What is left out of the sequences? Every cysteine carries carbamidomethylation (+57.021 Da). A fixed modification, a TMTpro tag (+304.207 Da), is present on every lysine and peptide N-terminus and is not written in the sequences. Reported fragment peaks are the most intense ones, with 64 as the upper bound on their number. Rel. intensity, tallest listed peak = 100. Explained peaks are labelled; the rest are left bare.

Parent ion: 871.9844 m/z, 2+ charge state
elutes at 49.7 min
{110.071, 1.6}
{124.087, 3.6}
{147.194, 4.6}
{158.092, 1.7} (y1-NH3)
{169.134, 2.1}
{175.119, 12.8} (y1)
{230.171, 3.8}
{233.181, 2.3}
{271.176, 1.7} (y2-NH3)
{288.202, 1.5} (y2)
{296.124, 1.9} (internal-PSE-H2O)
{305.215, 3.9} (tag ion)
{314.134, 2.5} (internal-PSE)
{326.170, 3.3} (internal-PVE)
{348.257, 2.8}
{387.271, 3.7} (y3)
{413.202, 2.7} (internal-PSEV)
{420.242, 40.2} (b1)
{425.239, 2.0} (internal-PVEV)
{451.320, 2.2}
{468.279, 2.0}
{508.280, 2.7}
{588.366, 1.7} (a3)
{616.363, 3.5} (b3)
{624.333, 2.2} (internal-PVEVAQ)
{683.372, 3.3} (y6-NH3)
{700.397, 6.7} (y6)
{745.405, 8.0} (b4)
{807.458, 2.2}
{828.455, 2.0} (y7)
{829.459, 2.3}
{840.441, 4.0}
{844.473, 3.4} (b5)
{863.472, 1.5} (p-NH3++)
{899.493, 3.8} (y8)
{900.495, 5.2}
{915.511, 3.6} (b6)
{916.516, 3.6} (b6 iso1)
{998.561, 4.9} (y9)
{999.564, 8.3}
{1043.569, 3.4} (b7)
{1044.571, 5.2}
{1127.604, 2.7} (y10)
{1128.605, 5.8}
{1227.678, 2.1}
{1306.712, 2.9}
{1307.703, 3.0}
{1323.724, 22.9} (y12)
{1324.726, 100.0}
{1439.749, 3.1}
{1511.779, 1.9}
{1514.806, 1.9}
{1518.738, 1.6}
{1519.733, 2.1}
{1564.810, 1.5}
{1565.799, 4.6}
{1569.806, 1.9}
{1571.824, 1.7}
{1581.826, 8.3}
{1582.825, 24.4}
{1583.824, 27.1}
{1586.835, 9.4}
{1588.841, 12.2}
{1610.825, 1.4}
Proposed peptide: DPVEVAQPSEVLR
Confidence: 99%
Molecular formula: C70[13C]7H128N18[15N]2O25; Calculated mass: 1741.9535 Da; Error: +0.4 ppm; Intensity explained: 36%; Bonds covered: 9 of 12; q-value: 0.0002

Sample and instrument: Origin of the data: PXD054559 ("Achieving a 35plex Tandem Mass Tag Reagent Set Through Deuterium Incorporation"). Sample source (organism): Homo sapiens. Digestion of the proteins employed trypsin. Note that fragmentation was by HCD.